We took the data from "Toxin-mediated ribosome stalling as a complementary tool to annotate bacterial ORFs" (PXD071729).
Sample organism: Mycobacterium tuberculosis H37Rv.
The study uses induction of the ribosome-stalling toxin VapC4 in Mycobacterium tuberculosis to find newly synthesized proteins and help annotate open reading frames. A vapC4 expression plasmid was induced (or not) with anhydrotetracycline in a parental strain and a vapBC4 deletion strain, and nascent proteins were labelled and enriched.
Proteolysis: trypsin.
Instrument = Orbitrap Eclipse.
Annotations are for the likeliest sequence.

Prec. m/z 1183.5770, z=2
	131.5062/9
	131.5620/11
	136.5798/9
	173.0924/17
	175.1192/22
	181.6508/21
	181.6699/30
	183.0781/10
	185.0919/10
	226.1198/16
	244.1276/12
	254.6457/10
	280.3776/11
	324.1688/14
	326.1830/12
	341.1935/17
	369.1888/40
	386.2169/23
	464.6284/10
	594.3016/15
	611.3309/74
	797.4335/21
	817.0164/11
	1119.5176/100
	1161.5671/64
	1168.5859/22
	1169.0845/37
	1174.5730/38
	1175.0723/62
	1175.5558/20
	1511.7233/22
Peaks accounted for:
* 175.1192 = y1 +R
* 386.2169 = y3 +PN
* 611.3309 = y6 +PGA
* 797.4335 = y8 +SV
* 1511.7233 = y15
* 173.0924 = b2 +TA
* 244.1276 = b3 +A
* 369.1888 = y3-NH3
* 594.3016 = y6-NH3
* 226.1198 = b3-H2O
* 1174.5730 = p-H2O^2
* 1175.0723 = p-NH3^2
* 185.0919 = int SP
* 341.1935 = int PSR
Top hit: TAASPSPSRPQSSSNNSVPGAPNR [90%]
Modified residues: none
Formula: C95H156N34O37
Mass error: +1.0 ppm
Bond coverage: 7 of 23
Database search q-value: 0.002
From protein: DNA-directed RNA polymerase subunit beta (rpoB, P9WGY9)
Protein positions: 15-38
Taxon: Mycobacterium tuberculosis
Neutral mass: 2365.139 Da